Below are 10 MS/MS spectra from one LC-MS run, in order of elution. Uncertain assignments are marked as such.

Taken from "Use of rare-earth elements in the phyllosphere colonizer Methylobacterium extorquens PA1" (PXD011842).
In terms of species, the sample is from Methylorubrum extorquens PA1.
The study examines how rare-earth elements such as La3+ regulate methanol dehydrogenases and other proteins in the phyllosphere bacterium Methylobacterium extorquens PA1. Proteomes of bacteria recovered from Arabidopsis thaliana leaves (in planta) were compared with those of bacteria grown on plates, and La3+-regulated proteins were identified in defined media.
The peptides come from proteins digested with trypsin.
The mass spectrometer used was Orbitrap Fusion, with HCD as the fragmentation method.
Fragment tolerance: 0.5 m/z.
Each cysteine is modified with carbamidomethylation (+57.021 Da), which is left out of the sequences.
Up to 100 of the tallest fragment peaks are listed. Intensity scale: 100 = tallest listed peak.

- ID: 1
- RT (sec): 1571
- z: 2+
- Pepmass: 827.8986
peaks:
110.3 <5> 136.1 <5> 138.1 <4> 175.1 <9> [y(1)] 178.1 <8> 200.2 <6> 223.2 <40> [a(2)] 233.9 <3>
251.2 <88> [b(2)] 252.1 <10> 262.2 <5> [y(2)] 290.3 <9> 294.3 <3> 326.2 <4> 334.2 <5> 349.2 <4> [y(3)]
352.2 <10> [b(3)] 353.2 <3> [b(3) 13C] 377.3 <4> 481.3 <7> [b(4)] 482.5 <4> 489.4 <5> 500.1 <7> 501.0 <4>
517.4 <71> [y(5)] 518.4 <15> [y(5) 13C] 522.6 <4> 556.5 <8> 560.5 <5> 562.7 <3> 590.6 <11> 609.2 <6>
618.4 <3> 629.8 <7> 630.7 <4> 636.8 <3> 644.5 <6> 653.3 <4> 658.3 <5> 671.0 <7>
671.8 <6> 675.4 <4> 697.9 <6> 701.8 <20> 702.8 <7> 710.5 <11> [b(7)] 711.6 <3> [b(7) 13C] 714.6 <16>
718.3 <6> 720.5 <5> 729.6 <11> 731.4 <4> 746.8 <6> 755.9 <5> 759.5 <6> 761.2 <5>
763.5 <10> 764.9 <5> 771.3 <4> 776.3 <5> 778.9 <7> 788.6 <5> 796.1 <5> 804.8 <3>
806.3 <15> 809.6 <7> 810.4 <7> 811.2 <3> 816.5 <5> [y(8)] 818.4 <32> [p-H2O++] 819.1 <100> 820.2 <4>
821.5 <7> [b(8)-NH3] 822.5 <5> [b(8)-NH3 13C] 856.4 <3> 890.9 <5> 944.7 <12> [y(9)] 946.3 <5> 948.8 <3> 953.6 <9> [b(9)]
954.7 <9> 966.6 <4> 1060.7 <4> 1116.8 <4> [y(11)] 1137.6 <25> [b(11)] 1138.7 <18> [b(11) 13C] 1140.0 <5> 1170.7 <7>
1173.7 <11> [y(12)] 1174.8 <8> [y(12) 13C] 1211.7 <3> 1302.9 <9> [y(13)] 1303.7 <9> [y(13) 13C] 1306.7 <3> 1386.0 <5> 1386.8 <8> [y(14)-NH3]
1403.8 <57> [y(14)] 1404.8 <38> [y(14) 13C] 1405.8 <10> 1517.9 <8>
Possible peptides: {"HLTEGGDQDALPASSR selected as M+1": "99%"}
Theoretical neutral mass: 1652.7754 Da

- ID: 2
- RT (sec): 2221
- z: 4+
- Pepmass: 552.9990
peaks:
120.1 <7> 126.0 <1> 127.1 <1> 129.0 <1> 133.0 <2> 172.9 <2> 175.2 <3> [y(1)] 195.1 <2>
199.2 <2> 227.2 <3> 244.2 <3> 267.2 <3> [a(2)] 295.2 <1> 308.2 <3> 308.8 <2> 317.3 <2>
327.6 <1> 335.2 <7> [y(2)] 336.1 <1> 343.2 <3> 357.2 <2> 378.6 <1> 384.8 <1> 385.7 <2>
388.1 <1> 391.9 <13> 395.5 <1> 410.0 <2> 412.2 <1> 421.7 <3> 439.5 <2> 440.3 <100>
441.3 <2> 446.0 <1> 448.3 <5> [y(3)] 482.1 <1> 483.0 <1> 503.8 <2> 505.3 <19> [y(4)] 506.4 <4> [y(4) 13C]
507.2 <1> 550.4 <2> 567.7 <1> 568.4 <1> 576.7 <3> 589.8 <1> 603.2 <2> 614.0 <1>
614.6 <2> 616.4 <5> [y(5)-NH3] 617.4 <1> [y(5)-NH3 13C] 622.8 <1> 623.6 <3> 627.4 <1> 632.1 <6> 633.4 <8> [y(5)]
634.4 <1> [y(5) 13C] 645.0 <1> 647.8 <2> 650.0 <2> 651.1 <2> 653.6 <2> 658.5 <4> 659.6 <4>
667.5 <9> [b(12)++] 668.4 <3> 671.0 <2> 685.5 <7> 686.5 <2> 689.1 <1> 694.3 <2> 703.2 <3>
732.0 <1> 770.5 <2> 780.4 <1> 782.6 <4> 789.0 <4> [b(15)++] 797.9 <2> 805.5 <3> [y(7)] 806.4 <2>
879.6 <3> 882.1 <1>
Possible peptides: {"FFDDHKTN[Deamidated]GAQAAGDQGLCR": "90%"}
Theoretical neutral mass: 2207.9654 Da

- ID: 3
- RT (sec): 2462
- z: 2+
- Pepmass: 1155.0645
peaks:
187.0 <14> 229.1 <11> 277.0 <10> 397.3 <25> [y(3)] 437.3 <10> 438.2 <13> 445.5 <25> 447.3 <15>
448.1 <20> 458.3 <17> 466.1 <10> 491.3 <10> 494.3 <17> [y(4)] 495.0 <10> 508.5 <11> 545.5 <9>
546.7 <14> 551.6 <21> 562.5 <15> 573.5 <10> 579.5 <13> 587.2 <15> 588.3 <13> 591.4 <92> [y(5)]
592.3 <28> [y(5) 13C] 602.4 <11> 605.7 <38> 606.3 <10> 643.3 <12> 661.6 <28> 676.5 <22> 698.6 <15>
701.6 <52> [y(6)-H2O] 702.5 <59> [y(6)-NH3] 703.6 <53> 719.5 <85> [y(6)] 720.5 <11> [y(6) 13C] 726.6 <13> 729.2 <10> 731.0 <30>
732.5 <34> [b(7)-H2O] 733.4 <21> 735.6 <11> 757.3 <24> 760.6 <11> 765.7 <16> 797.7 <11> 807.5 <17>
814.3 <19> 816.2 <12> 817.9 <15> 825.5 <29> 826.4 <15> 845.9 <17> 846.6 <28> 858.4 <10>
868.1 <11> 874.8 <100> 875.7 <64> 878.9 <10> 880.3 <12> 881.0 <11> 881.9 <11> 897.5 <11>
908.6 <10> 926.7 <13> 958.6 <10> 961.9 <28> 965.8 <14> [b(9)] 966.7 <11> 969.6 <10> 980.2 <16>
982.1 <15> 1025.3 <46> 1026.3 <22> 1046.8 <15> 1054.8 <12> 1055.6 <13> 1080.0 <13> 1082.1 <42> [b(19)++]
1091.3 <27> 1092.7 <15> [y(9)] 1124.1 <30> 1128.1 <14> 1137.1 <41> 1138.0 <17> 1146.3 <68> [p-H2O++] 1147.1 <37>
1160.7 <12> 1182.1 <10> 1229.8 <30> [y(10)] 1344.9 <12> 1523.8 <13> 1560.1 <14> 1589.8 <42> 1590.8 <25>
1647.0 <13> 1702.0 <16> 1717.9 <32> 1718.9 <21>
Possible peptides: {"LSSVYLSNTN[Deamidated]HEEDQPPHLK": "75%", "LSSVYLSN[Deamidated]TNHEEDQPPHLK": "10%"}

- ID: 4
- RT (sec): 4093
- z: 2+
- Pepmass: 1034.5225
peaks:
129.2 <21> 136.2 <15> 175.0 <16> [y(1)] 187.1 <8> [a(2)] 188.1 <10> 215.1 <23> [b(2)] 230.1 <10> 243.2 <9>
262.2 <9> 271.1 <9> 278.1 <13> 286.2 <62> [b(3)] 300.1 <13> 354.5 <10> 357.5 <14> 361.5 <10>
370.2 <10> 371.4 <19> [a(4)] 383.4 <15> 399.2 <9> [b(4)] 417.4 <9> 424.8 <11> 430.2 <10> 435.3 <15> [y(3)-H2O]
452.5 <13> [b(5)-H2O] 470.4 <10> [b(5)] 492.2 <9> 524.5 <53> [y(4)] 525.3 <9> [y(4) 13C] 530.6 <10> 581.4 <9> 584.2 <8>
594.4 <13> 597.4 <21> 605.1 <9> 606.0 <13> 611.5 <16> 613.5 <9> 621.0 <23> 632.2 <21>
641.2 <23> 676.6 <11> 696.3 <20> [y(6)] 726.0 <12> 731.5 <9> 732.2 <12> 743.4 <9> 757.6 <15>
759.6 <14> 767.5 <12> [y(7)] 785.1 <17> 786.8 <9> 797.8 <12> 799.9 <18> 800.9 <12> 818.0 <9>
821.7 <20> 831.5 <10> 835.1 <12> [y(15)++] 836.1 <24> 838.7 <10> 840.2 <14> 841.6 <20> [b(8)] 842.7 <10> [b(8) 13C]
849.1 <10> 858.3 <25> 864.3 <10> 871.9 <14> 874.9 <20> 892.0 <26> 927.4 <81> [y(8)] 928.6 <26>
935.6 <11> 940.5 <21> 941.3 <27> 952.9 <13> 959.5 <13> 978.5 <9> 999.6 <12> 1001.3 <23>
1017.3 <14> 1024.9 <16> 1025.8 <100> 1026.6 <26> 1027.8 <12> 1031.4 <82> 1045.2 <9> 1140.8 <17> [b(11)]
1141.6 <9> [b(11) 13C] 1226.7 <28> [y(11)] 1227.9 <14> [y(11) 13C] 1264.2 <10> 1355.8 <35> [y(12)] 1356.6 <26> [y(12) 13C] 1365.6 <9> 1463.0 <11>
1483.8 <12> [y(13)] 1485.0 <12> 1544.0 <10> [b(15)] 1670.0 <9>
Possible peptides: {"TIALANKESLVCAGDAFMR selected as M+1": "98%"}
Theoretical neutral mass: 2066.0289 Da

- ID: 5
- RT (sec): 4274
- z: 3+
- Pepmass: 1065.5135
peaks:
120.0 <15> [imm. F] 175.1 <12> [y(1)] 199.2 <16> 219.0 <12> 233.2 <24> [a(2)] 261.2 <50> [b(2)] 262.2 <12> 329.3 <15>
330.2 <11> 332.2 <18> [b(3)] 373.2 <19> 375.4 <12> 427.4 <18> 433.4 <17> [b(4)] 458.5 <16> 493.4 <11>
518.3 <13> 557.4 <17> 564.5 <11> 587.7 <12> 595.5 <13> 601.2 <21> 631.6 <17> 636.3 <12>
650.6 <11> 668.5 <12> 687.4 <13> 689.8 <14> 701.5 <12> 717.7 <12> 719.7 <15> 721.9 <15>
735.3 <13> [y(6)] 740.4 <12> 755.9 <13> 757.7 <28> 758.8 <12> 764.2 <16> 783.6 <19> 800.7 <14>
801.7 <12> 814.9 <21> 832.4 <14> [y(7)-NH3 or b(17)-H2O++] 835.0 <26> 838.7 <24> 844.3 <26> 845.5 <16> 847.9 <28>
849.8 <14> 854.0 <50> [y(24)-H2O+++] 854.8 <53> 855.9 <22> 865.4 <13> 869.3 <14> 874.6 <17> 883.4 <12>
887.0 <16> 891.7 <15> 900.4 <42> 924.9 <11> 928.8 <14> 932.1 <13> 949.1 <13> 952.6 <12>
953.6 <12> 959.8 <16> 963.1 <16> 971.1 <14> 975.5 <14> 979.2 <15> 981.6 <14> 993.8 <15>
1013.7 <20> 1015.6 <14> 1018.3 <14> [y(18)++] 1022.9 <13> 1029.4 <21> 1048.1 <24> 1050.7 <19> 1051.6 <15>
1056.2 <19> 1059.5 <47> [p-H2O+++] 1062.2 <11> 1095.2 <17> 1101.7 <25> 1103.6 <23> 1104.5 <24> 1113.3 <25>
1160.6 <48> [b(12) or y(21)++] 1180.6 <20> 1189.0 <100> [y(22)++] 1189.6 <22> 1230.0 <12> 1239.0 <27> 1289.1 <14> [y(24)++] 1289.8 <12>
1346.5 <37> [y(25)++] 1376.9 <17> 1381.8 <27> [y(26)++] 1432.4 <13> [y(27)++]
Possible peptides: {"LFATANTVGLGDTSGLYHGTQQINQGQ[Deamidated]MDR": "35%", "LFATANTVGLGDTSGLYHGTQQINQ[Deamidated]GQMDR": "35%", "LFATANTVGLGDTSGLYHGTQQIN[Deamidated]QGQMDR": "5%"}

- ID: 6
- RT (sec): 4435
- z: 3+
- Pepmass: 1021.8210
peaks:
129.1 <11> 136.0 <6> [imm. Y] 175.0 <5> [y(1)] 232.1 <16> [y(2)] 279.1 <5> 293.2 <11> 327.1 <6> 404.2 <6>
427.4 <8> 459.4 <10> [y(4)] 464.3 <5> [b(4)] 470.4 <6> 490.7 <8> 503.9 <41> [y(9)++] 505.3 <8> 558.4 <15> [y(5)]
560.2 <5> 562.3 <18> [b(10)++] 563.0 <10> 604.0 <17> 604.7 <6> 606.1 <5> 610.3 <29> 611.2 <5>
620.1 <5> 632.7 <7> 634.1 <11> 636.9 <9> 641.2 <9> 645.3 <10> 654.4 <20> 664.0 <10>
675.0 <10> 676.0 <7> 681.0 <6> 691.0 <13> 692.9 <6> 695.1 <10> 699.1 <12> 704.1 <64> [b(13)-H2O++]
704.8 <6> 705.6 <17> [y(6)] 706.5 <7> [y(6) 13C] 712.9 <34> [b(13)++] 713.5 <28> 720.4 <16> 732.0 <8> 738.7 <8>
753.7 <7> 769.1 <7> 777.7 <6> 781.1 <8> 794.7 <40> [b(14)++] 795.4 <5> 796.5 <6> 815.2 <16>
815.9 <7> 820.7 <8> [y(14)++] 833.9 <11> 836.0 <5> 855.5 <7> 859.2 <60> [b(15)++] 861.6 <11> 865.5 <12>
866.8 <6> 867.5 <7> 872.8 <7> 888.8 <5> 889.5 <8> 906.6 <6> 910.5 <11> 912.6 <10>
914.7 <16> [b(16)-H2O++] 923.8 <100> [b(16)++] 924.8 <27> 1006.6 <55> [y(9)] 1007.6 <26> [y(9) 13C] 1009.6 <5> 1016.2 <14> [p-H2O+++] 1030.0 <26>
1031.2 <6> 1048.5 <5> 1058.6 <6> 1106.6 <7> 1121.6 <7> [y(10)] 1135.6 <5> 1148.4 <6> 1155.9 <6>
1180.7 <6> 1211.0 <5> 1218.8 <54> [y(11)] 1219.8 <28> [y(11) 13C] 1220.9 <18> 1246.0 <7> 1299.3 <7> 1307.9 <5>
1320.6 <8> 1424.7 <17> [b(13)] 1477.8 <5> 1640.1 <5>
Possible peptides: {"HRLGTDQAQ[Deamidated]DTTVYEEPDPGFFVNIGR": "50%", "HRLGTDQ[Deamidated]AQDTTVYEEPDPGFFVNIGR": "30%"}

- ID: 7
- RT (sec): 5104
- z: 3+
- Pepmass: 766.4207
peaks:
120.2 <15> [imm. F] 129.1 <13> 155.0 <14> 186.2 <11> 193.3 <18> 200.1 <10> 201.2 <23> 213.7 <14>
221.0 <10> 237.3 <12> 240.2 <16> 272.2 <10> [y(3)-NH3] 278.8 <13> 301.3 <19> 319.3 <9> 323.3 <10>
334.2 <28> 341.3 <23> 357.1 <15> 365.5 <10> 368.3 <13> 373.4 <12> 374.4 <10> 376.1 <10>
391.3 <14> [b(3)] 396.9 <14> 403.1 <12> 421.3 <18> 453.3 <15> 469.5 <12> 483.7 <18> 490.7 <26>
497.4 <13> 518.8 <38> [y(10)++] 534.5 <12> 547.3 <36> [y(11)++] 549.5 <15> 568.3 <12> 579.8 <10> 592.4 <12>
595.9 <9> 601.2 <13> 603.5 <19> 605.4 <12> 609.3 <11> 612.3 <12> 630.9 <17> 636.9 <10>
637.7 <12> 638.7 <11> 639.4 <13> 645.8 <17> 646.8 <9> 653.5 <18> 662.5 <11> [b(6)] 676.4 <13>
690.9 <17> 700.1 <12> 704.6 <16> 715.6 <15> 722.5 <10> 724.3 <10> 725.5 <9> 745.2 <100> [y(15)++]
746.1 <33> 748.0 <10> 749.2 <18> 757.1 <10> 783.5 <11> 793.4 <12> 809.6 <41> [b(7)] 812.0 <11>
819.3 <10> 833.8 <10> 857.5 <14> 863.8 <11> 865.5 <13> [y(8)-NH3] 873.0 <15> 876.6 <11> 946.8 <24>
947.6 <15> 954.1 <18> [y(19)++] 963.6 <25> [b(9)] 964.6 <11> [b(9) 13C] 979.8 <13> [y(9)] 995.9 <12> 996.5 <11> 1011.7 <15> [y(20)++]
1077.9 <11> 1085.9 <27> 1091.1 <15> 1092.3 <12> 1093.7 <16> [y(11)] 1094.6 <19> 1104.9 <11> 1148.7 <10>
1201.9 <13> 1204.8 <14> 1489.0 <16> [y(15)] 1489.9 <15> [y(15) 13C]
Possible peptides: {"KFN[Deamidated]SAIFPGLQGGPLMHVIAAK": "98%"}
Theoretical neutral mass: 2296.2402 Da

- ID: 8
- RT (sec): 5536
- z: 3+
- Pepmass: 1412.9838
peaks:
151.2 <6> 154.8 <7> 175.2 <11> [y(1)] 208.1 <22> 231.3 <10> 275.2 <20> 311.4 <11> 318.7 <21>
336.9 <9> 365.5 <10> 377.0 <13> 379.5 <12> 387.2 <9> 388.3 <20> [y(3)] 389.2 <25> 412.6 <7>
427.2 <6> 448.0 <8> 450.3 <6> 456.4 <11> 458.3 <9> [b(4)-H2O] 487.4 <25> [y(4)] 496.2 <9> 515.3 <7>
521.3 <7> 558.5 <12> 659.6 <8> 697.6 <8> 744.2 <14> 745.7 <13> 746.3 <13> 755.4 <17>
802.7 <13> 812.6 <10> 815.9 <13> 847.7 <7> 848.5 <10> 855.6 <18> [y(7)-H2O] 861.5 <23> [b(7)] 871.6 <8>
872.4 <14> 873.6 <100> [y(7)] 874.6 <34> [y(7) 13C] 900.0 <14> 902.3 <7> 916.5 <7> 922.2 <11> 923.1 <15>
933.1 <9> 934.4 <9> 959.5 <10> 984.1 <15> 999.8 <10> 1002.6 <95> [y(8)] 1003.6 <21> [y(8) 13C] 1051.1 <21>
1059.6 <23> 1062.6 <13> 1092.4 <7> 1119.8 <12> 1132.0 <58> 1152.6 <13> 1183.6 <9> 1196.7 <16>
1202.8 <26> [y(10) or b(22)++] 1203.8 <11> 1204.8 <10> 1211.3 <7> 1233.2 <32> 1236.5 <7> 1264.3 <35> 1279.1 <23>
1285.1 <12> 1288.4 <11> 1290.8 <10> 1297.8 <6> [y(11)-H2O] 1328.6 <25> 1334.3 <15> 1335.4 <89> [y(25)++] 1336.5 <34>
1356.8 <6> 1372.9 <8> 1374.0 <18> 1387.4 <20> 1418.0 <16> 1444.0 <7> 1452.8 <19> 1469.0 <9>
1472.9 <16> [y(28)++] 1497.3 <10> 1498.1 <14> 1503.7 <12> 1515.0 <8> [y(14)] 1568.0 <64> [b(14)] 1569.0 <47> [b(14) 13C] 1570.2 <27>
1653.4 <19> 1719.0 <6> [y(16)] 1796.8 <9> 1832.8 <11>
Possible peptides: {"NFDVNRDGFINGFAPGSGCNYTNFGAGAITVEPECVNVR selected as M+1": "70%", "NFDVNRDGFIN[Deamidated]GFAPGSGCNYTNFGAGAITVEPECVNVR": "15%"}

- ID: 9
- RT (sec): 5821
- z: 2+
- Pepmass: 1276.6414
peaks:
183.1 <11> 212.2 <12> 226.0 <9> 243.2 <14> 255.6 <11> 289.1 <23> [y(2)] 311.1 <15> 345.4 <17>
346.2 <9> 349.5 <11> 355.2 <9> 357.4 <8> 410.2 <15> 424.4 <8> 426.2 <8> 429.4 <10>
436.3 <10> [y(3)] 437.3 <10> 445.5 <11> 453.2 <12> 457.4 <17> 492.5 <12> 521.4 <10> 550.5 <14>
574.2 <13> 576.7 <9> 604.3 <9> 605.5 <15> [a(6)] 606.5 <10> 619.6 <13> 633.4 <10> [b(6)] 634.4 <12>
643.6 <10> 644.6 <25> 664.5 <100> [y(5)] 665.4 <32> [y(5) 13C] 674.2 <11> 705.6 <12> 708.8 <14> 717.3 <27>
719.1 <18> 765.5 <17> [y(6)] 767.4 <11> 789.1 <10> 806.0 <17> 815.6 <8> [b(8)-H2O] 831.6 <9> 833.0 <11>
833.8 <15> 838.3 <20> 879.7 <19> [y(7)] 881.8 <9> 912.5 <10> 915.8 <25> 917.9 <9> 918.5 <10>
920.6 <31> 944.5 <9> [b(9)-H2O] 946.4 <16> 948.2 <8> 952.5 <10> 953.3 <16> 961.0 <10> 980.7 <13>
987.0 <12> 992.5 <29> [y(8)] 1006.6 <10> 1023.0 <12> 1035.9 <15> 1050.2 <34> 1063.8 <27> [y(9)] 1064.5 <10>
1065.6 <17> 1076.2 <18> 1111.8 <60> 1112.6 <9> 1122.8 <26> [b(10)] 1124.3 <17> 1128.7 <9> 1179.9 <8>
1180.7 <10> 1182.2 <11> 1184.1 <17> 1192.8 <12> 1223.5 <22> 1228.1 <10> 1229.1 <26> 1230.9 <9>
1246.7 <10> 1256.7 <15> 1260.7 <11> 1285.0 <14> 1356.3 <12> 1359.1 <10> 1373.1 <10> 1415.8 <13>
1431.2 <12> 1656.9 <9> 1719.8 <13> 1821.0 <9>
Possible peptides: {"ILEGYGVTECGPVLALNTPMFNR selected as M+1": "98%"}
Theoretical neutral mass: 2550.2611 Da

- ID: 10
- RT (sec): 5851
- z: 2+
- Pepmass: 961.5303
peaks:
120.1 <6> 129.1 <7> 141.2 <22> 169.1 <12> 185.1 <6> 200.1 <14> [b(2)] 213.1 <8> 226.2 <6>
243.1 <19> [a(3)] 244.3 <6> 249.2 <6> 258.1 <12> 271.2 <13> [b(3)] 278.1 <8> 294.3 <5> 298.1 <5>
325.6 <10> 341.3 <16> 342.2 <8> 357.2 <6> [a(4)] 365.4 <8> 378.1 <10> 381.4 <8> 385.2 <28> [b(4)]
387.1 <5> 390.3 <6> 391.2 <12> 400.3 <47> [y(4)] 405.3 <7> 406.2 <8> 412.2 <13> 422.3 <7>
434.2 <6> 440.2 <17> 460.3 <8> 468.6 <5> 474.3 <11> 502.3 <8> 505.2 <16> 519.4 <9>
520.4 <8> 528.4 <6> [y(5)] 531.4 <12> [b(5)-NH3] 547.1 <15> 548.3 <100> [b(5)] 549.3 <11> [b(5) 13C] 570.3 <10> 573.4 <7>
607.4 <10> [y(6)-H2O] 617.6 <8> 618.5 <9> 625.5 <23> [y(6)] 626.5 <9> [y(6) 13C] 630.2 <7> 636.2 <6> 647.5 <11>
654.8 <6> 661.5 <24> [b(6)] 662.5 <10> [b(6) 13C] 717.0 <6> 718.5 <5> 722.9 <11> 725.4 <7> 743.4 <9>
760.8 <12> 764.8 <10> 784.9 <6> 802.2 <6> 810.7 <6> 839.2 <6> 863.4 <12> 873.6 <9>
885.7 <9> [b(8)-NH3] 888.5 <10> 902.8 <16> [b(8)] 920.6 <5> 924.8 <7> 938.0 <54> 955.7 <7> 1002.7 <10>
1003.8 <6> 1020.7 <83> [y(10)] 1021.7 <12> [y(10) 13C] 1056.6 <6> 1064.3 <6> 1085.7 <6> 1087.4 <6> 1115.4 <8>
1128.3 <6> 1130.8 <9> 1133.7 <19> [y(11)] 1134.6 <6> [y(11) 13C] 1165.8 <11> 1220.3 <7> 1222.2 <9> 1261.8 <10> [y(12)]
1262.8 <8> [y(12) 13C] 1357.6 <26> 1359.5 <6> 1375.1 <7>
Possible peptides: {"[Carbamyl]-VGANYLQLPINAPQPGVK": "90%"}
Theoretical neutral mass: 1921.0421 Da